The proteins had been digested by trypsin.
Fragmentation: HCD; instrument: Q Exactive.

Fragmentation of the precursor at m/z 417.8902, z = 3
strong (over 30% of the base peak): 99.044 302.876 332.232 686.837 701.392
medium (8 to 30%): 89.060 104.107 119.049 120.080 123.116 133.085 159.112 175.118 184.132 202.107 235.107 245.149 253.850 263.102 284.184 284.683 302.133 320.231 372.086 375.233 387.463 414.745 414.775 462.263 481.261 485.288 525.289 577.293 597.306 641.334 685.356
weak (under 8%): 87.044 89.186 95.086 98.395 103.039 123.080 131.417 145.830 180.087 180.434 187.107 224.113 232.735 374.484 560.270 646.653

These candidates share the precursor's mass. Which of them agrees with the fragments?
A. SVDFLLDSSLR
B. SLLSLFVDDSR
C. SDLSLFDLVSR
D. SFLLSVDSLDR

(A)

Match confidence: 99%
Ion assignments: F immonium at 120.080, a2 at 159.112, y1 at 175.118, b2 at 187.107, b3 at 302.133, y3 at 375.233, y4 at 462.263, y5-NH3 at 560.270, y5 at 577.293